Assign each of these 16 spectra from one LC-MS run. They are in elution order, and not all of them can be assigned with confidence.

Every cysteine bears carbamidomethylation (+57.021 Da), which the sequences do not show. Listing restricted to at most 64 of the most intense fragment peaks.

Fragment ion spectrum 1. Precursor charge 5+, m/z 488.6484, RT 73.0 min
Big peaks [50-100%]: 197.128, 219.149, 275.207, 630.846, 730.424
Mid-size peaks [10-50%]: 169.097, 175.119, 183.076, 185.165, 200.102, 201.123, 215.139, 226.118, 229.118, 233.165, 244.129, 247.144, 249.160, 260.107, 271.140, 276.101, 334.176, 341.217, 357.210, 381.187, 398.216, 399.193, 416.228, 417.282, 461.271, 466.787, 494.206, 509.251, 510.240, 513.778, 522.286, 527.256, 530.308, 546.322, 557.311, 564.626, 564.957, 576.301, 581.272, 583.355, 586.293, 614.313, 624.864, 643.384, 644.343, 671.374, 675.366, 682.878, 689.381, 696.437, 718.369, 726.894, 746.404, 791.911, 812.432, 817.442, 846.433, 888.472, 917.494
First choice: QAAQQAMQEAHDKLAAAEEAAKK with an M+1 precursor (almost certain, 98%)
Modified residues: none; Bonds covered: 13 of 22
Fragment annotation: y2 at 275.207, b2 at 200.102, y8 at 817.442, y7 at 746.404, y9 at 888.472, y17^3+ at 614.313, y6 at 675.366, b3 at 271.140, y4 at 417.282, y16-H2O^2+ at 846.433, b4-H2O at 381.187, b5 at 527.256, b4 at 399.193, b5-H2O at 509.251, y5 at 546.322, int DKL at 357.210, b6-NH3 at 581.272, b2-NH3 at 183.076, y14^2+ at 726.894

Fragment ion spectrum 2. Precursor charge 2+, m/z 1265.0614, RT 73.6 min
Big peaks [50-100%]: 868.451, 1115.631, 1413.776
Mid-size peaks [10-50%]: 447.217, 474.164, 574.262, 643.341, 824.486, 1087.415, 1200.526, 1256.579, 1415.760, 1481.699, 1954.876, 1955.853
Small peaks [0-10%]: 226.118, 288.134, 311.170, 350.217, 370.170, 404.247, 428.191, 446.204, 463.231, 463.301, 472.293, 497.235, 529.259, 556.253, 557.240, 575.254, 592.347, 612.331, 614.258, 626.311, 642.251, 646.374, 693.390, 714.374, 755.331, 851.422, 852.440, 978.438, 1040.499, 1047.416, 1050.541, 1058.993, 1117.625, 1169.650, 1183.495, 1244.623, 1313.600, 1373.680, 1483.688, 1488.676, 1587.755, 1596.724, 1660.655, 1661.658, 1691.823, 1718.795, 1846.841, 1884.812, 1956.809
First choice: WTGTQPTCDPAICGDPGAPVNGEK with an M+1 precursor (almost certain, 99%)
Modified residues: only the fixed ones; Bonds covered: 12 of 23
Fragment annotation: y9 at 868.451, y6 at 643.341, y15 at 1481.699, int PTCD at 474.164, y12 at 1200.526, y19 at 1954.876, b5 at 574.262, y4 at 447.217, b9 at 1047.416, b5-NH3 at 557.240, int PAICGD at 614.258, b5-H2O at 556.253, b7-NH3 at 755.331, b4-H2O at 428.191, y9-NH3 at 851.422, y11 at 1040.499, y13 at 1313.600, y6-NH3 at 626.311, y5-NH3 at 529.259, y16 at 1596.724, b2 at 288.134, b4 at 446.204, y7 at 714.374, y12-NH3 at 1183.495, b15 iso1 at 1661.658, int PTCDPA at 642.251, int PVNGE at 497.235, int PVN at 311.170, int QP at 226.118, b15 at 1660.655

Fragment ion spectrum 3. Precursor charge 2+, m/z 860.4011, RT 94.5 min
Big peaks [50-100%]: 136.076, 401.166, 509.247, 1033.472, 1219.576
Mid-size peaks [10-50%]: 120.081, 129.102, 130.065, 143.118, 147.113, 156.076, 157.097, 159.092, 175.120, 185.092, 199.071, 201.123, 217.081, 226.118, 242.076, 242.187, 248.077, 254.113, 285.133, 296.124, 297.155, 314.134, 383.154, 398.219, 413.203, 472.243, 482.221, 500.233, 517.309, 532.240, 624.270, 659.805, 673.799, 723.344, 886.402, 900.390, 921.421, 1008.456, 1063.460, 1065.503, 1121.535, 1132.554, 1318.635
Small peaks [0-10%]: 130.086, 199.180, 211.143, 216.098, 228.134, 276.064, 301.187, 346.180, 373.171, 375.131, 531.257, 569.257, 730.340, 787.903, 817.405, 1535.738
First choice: SPSEVSVFYVDYGNR with an M+1 precursor (almost certain, 99%)
Modified residues: none; Bonds covered: 11 of 14
Fragment annotation: y10 at 1219.576, y8 at 1033.472, y4 at 509.247, Y immonium at 136.076, b4 at 401.166, a2 at 157.097, y7 at 886.402, y9 at 1132.554, b4-H2O at 383.154, b2 at 185.092, y1 at 175.120, F immonium at 120.081, int SE at 217.081, b3-H2O at 254.113, int PSE at 314.134, a5 at 472.243, y11 at 1318.635, int PSE-H2O at 296.124, int PSEV at 413.203, y6 at 723.344, y5 at 624.270, b5-H2O at 482.221, int SE-H2O at 199.071, b5 at 500.233, a4 at 373.171, y3 at 346.180, b6-H2O at 569.257

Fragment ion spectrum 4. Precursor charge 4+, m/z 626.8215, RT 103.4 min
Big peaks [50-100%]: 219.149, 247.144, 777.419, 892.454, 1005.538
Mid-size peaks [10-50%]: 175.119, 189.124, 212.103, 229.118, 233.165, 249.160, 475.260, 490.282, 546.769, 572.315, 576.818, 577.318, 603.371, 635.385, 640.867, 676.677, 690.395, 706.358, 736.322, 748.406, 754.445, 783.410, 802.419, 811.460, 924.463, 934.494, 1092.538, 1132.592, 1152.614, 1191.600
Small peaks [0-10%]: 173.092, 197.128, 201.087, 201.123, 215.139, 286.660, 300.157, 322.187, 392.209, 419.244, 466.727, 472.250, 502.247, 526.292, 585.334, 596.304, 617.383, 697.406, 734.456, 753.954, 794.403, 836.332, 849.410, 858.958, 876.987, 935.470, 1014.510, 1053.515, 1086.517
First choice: IAHDPSDITAAVILDSTPNPGSVGR with an M+1 precursor (highly likely, 90%)
Modified residues: none; Bonds covered: 11 of 24
Fragment annotation: y16^2+ at 777.419, y6 at 572.315, y8 at 783.410, y1 at 175.119, b11 at 1092.538, y5 at 475.260, b12 at 1191.600, b11^2+ at 546.769, b7 at 736.322, y8^2+ at 392.209, y11 at 1086.517, b8 at 849.410, b9-H2O^2+ at 466.727, y6^2+ at 286.660, b3 at 322.187, b10-H2O^2+ at 502.247, b12^2+ at 596.304

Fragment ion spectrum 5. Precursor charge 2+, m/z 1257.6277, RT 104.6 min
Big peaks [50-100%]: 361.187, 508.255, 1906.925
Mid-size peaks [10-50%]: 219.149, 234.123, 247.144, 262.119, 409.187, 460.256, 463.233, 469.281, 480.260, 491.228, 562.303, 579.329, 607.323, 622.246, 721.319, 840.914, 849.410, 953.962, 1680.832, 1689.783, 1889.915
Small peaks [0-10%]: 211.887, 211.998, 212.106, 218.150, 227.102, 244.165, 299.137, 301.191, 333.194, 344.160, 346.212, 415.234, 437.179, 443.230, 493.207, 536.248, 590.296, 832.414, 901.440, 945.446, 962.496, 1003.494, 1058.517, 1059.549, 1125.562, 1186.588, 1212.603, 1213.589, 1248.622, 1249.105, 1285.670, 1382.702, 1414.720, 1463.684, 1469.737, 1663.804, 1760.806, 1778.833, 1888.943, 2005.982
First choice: VFNFVPEPNSGLSYIKVECDAK with an M+1 precursor (almost certain, 99%)
Modified residues: only the fixed ones; Bonds covered: 15 of 21
Fragment annotation: y17 at 1906.925, b3 at 361.187, b4 at 508.255, y17^2+ at 953.962, a4 at 480.260, int FN at 262.119, y15^2+ at 840.914, y15 at 1680.832, int FNF at 409.187, b2 at 247.144, b5 at 607.323, int FN-CO at 234.123, y7 at 849.410, a5 at 579.329, b4-NH3 at 491.228, y5 at 622.246, y17-NH3 at 1889.915, a2 at 219.149, y6 at 721.319, y10 at 1212.603, y2 at 218.150, y4 at 493.207, y18^2+ at 1003.494, b5-NH3 at 590.296, y17-NH3^2+ at 945.446, y8 at 962.496, y12 at 1382.702, y13 at 1469.737, a3 at 333.194, y9 at 1125.562, y18 at 2005.982, y15-NH3^2+ at 832.414, int PE at 227.102, b3-NH3 at 344.160, y15-NH3 at 1663.804, int PNS at 299.137, precursor-NH3^2+ at 1248.622

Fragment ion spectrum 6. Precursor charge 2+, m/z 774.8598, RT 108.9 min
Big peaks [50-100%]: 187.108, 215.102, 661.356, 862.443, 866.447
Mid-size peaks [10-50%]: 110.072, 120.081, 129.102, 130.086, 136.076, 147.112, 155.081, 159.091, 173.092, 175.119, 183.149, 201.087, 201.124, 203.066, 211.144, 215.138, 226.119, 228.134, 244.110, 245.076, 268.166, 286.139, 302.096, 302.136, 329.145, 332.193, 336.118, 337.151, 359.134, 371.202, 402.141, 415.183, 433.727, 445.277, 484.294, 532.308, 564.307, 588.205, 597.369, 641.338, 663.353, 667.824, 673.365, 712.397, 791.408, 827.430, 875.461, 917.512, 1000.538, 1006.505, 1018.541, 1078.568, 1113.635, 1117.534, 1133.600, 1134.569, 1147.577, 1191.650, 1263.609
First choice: (+43.01)-GWDEGVAQMSLGQK (more likely than not, 80%); alternatively something unlisted (less likely, 20%)
Fragment annotation: y8 at 862.443, y1-H2O at 129.102, W immonium at 159.091, int EGV at 286.139, b5 at 588.205, y10 at 1018.541, int DEG at 302.096, y3 at 332.193, y1 at 147.112, b3 at 402.141, y5 at 532.308, y6 at 663.353, y4 at 445.277, y7 at 791.408, y1-NH3 at 130.086, int GVA at 228.134, y11 at 1147.577

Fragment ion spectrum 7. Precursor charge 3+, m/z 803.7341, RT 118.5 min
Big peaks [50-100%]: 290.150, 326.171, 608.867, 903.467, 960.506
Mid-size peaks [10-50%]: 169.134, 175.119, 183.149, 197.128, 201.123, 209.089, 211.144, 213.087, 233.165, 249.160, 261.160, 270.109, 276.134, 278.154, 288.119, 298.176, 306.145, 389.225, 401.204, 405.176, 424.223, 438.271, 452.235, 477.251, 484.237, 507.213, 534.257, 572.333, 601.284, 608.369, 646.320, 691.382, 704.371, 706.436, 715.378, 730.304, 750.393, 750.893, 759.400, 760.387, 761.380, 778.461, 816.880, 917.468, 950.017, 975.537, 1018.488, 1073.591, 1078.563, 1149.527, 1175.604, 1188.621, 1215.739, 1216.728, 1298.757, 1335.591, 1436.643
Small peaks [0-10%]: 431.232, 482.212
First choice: FQEIAGLP(+15.99)VTGEMDPDTIAQMK with an M+2 precursor (highly likely, 90%)
Modified residues: oxidation on P8; Bonds covered: 12 of 21
Fragment annotation: y8 at 903.467, int TGE at 288.119, b7 at 759.400, y9 at 1018.488, int TGE-H2O at 270.109, y8^2+ at 452.235, y4 at 477.251, int DTIA at 401.204, b2 at 276.134, y10 at 1149.527, b3 at 405.176, y13 at 1436.643, y2 at 278.154, b6 at 646.320, y12 at 1335.591, y6 at 691.382

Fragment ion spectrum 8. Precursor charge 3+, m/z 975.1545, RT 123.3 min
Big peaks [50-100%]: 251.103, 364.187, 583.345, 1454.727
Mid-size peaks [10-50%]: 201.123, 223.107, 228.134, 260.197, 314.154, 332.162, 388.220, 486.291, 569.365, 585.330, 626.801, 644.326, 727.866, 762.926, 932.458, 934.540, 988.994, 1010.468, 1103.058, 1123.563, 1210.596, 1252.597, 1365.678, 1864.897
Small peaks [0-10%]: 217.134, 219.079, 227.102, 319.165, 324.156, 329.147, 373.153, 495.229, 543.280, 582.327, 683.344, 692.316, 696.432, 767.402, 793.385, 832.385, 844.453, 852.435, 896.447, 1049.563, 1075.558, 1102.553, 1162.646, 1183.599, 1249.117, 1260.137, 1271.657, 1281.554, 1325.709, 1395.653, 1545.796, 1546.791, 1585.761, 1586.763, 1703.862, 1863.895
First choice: ISMATDVNIICGTGYYLDHTLPPEIK with an M+2 precursor (almost certain, 99%)
Modified residues: only the fixed ones; Bonds covered: 17 of 25
Fragment annotation: y5 at 583.345, y19^2+ iso1 at 1103.058, y16^2+ at 932.458, y17^2+ at 988.994, b3-H2O at 314.154, b2 at 201.123, y2 at 260.197, y16 iso1 at 1864.897, y8 at 934.540, y4 at 486.291, b3 at 332.162, int PPE at 324.156, y15 at 1703.862, y15^2+ at 852.435, y11 at 1325.709, y19^2+ at 1102.553, y16 at 1863.895, y13 iso1 at 1546.791, y9 at 1049.563, int DVN at 329.147, y10 at 1162.646, y13 at 1545.796, y22^2+ at 1260.137, y6 at 696.432, b8 at 832.385

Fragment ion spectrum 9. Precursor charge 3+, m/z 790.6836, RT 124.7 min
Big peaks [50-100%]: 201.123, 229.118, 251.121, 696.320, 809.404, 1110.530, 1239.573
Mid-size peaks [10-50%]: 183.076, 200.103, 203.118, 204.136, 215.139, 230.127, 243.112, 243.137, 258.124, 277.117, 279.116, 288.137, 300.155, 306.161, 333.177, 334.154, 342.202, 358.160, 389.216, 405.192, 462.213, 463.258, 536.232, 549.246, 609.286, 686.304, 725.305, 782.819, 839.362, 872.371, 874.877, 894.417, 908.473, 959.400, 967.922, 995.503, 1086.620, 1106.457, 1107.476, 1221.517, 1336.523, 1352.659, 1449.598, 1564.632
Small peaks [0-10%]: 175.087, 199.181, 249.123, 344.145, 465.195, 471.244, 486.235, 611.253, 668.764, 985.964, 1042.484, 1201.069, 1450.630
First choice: GVMFWAIDLDDFSGEHCGQGK with an M+1 precursor (almost certain, 99%)
Modified residues: only the fixed ones; Bonds covered: 15 of 20
Fragment annotation: b3 at 288.137, y16^2+ at 874.877, y14^2+ at 782.819, int IDL at 342.202, y9 at 959.400, y12 at 1336.523, y15^2+ at 839.362, y6 at 686.304, int AID at 300.155, y17^2+ at 967.922, y8 at 872.371, y5 at 549.246, y10 at 1106.457, y13^2+ at 725.305, y14 at 1564.632, int FWA at 405.192, y2 at 204.136, y4 at 389.216, y13 at 1449.598, int MFWA at 536.232, int WAID at 486.235, y11^2+ at 611.253, y12^2+ at 668.764, int MFW at 465.195, int DLD at 344.145

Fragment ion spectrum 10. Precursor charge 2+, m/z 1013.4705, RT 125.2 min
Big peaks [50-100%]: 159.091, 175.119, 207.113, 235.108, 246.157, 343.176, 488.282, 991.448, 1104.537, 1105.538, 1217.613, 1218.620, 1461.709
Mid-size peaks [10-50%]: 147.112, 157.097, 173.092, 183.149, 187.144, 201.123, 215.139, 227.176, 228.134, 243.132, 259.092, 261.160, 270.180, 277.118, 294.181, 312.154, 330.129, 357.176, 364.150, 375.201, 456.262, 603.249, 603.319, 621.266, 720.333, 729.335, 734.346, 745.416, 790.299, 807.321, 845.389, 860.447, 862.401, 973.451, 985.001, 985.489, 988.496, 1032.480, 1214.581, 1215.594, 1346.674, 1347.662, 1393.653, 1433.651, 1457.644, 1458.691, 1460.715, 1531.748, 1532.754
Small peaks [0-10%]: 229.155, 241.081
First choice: SFEEANELLEQMDLEAR with an M+2 precursor (almost certain, 99%)
Modified residues: none; Bonds covered: 15 of 16
Fragment annotation: a2 at 207.113, y9 iso1 at 1105.538, y9 at 1104.537, y8 at 991.448, y10 iso1 at 1218.620, b2 at 235.108, y4 at 488.282, y10 at 1217.613, y12 iso1 at 1461.709, y2 at 246.157, y1 at 175.119, y7 at 862.401, y6 at 734.346, y12 at 1460.715, y13 iso1 at 1532.754, y3 at 375.201, int EE at 259.092, b3 at 364.150, b7 at 807.321, int NEL at 357.176, int EL-CO at 215.139, b7-NH3 at 790.299, y11 at 1346.674, y5 at 603.319, y13 at 1531.748, int FE at 277.118, y8-H2O at 973.451, int EEA at 330.129, int LL at 227.176, int EL at 243.132, y7-NH3 at 845.389, int EE-H2O at 241.081

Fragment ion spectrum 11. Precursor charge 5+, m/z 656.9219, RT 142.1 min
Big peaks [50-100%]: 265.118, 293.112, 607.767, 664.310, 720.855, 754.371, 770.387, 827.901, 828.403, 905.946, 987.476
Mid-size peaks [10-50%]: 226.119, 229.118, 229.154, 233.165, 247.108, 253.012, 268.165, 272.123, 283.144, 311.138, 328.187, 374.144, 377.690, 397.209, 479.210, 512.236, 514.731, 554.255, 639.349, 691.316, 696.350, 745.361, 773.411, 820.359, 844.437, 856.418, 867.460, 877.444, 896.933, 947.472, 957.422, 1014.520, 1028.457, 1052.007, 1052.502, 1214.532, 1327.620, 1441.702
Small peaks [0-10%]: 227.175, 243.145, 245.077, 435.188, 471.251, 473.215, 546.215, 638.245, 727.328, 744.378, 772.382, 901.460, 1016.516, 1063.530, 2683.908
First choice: NKPGLEDLFYEYGVDVLLWAHEHSYER with an M+1 precursor (almost certain, 99%)
Modified residues: none; Bonds covered: 19 of 26
Fragment annotation: y13^2+ iso1 at 828.403, y16^2+ at 987.476, int YE at 293.112, y11^2+ at 720.855, y9^2+ at 607.767, y15^2+ at 905.946, b7 at 754.371, y13^2+ at 827.901, y10^2+ at 664.310, int YE-CO at 265.118, y12^2+ at 770.387, int PGLE at 397.209, int PGLED at 512.236, y9 at 1214.532, b8 at 867.460, y8^2+ at 514.731, y7 at 957.422, b2-NH3 at 226.119, int FY-CO at 283.144, y5 at 691.316, y7^2+ at 479.210, y8 at 1028.457, int PGL at 268.165, y17^2+ iso1 at 1052.502, y6 at 820.359, y14^2+ at 877.444, int DVL at 328.187, b9 at 1014.520, int GVD at 272.123, int FY at 311.138, y10 at 1327.620, y17^2+ at 1052.007, b7^2+ at 377.690, y4 at 554.255, b6 at 639.349, int DL at 229.118, y15-H2O^2+ at 896.933, int YGVD at 435.188, b2 at 243.145, int LL at 227.175, int ED at 245.077

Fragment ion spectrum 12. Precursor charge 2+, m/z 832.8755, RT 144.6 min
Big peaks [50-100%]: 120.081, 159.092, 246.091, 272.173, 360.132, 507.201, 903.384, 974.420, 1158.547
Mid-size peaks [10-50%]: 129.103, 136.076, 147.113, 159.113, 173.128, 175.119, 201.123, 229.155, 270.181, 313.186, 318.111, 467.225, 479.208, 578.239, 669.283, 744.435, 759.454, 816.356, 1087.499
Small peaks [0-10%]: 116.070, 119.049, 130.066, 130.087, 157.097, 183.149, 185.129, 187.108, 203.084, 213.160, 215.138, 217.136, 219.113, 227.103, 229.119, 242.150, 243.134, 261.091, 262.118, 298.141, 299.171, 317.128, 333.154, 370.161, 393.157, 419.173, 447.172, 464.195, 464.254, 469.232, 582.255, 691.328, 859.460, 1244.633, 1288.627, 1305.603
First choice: (+43.01)-AMNFAIASFSDYER (highly likely, 90%)
Modified residues: carbamylation on the N-terminus; Bonds covered: 11 of 13
Fragment annotation: y8 at 974.420, F immonium at 120.081, b4 at 507.201, b3 at 360.132, y10 at 1158.547, b2 at 246.091, y7 at 903.384, Y immonium at 136.076, y9 at 1087.499, y1 at 175.119, b5 at 578.239, y3 at 467.225, y6 at 816.356, y5 at 669.283, a4 at 479.208, int NF at 262.118, int AI at 185.129, y4 at 582.255, int NFA at 333.154, y11 at 1305.603, int MNFA at 464.195, int MNF at 393.157, int FA at 219.113, b6 at 691.328

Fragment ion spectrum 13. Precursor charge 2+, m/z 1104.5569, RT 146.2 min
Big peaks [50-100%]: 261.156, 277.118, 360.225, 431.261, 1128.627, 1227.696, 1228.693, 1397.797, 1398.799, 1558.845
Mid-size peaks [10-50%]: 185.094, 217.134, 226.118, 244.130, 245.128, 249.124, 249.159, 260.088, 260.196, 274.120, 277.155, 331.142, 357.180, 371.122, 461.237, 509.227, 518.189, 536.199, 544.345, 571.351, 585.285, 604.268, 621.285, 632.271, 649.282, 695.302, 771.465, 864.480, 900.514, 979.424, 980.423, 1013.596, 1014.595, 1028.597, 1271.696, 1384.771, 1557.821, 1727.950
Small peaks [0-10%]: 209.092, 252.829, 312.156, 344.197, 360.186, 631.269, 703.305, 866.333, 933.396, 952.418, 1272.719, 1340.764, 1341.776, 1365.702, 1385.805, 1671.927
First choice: FESGDLCGIVDLENLLAVNK with an M+2 precursor (almost certain, 99%)
Modified residues: only the fixed ones; Bonds covered: 14 of 19
Fragment annotation: y2 at 261.156, y11 iso1 at 1228.693, y11 at 1227.696, y4 at 431.261, y10 at 1128.627, y13 iso1 at 1398.799, b2 at 277.118, y13 at 1397.797, y3 at 360.225, y14 at 1557.821, y5 at 544.345, a2 at 249.124, b5 at 536.199, y7 at 771.465, int SGD at 260.088, b5-H2O at 518.189, y8 at 900.514, y9 iso1 at 1014.595, y9 at 1013.596, int LCG at 331.142, y2-NH3 at 244.130, int LC at 274.120, b9 iso1 at 980.423, a6 at 621.285, b6-H2O iso1 at 632.271, b9 at 979.424, b6 at 649.282, y12 iso1 at 1341.776, y12 at 1340.764, b6-H2O at 631.269, b8 at 866.333

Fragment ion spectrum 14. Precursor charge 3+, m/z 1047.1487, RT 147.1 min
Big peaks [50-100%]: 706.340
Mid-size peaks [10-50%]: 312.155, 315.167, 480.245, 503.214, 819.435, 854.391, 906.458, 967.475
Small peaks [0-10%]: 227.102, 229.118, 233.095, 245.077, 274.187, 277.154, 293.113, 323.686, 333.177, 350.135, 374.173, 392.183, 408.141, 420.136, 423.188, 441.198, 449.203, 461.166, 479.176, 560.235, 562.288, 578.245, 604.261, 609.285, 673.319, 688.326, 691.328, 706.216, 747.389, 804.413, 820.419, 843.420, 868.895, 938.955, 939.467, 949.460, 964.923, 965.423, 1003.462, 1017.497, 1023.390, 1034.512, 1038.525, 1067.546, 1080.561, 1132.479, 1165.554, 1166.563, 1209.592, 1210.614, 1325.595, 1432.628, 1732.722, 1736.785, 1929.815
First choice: EGYEVLYLIEPVDEYCMQSLPEFEGK with an M+2 precursor (almost certain, 99%)
Modified residues: only the fixed ones; Bonds covered: 18 of 25
Fragment annotation: y6 at 706.340, y8 at 906.458, b8 at 967.475, b7 at 854.391, y4 at 480.245, int PVD at 312.155, y3-H2O at 315.167, int PEFE at 503.214, b5-H2O at 560.235, b6 at 691.328, b3 at 350.135, b5 at 578.245, y9 at 1034.512, b9 at 1080.561, y11 at 1325.595, b4-H2O at 461.166, y10 iso1 at 1166.563, int EPVD at 441.198, y16^2+ iso1 at 965.423, int EP at 227.102, b4 at 479.176, int DE at 245.077, y10 at 1165.554, y3 at 333.177, y6-H2O at 688.326, b6-H2O at 673.319, int YE at 293.113, int PEF at 374.173, y9-NH3 at 1017.497, int GYEV at 449.203, int DEY at 408.141, int PVDEY at 604.261, int EV at 229.118, y16^2+ at 964.923, int YEV at 392.183, int LY at 277.154, b10 at 1209.592, int CMQ at 420.136, y5 at 609.285, y14 at 1732.722, y25^3+ at 1003.462, b8-H2O at 949.460

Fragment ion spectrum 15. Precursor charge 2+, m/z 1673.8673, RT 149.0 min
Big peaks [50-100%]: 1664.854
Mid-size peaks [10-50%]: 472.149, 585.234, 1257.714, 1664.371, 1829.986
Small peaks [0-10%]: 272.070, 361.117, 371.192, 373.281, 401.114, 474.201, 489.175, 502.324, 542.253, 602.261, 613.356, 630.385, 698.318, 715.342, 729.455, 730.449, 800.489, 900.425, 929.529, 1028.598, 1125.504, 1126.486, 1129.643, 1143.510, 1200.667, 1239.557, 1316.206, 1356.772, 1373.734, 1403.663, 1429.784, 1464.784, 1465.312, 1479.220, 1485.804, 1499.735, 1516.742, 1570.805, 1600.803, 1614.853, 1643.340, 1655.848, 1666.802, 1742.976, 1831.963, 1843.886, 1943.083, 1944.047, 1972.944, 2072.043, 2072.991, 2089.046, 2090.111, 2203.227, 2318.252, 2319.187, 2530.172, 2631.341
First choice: QCEALLGQQDLFLSKEEVGATVEAVQELIK with an M+1 precursor (almost certain, 99%)
Modified residues: only the fixed ones; Bonds covered: 24 of 29
Fragment annotation: precursor-NH3^2+ at 1664.854, precursor-H2O^2+ at 1664.371, b5-NH3 at 585.234, y17 at 1829.986, y12 at 1257.714, b4-NH3 at 472.149, y7 at 800.489, y5 at 630.385, b6-NH3 at 698.318, y8 at 929.529, y19 at 2090.111, y15 at 1614.853, y10 at 1129.643, y20 at 2203.227, y18 at 1943.083, y4 at 502.324, y13 at 1356.772, y6 at 729.455, b10 at 1143.510, b6 at 715.342, y14 at 1485.804, y27^2+ at 1464.784, y3 at 373.281, y24 at 2631.341, b12 at 1403.663, y24^2+ at 1316.206, y21 at 2318.252, b5 at 602.261, y16 at 1742.976, b11-NH3 at 1239.557, b2-NH3 at 272.070, b3-NH3 at 401.114, b10-NH3 at 1126.486, y9 at 1028.598, b16-NH3 at 1843.886, b18 at 2089.046, y29-NH3^2+ at 1600.803, b8 at 900.425, b4 at 489.175, b13 at 1516.742, b13-NH3 at 1499.735, y11 at 1200.667, b10-H2O at 1125.504, int QEL at 371.192, b17-NH3 at 1972.944, y5-NH3 at 613.356, int CEA at 361.117, int CEAL at 474.201

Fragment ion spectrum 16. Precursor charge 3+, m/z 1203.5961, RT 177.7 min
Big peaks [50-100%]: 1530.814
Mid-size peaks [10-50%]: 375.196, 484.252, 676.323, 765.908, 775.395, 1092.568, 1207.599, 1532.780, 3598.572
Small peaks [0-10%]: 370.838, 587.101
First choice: GNLAQPQMMVVSDVDDMFVPLLDGFLVSVDEAR with an M+1 precursor (about even, 60%); alternatively something unlisted (about even, 40%)
Fragment annotation: y14 at 1530.814, y6 at 676.323, y11 at 1207.599, y14^2+ at 765.908, y10 at 1092.568, y7 at 775.395, b5 at 484.252, y3 at 375.196

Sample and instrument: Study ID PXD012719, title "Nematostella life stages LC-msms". Species of origin: Nematostella vectensis. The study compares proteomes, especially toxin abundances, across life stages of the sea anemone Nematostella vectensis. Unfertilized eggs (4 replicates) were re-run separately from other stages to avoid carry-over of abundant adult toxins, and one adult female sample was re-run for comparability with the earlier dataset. Peptides were generated by digestion with trypsin. Run on Q Exactive, fragmented with HCD.